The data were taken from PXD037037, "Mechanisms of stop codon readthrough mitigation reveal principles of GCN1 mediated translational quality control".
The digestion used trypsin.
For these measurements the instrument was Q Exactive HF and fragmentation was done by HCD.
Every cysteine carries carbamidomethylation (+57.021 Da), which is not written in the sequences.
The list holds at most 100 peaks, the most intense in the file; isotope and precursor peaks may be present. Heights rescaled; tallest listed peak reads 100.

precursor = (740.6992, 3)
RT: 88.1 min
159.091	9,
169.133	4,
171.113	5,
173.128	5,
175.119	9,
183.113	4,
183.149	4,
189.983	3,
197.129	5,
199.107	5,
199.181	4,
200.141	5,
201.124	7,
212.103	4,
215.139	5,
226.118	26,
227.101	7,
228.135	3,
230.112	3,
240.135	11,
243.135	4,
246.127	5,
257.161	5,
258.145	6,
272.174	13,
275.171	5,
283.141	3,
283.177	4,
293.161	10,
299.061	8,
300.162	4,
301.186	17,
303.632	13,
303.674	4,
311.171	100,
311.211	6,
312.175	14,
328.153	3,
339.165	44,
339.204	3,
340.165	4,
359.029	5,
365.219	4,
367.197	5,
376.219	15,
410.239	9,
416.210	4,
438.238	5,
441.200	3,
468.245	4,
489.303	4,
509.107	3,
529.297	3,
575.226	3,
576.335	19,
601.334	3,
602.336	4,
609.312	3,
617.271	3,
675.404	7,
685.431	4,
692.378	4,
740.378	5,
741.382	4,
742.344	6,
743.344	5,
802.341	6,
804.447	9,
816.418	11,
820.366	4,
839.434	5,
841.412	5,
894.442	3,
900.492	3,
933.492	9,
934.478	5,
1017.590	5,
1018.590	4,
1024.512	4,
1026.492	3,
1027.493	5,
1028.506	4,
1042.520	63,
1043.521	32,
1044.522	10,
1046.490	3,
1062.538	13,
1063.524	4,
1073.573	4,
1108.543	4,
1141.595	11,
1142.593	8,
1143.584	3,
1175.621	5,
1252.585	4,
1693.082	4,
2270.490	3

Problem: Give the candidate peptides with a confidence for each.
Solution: WLSCTATPQIEEEVSLTQK, confident, 99%

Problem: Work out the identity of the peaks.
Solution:
  576.34 y5
  376.22 y3
  272.17 a2
  1062.54 y9
  933.49 y8
  159.09 imm(W)
  804.45 y7
  675.40 y6
  258.15 y2-17
  257.16 y2-18
  275.17 y2
  1175.62 y10
  820.37 b7
  489.30 y4

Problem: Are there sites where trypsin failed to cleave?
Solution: The peptide contains none.

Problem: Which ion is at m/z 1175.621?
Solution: The ion at m/z 1175.621 is y10, corresponding to the last 10 residues (IEEEVSLTQK), charge 1+.

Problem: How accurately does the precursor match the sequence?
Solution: The deviation from the calculated m/z of 740.6999 is -1.0 ppm.

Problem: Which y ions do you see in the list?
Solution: y2, y3, y4, y5, y6, y7, y8, y9 and y10.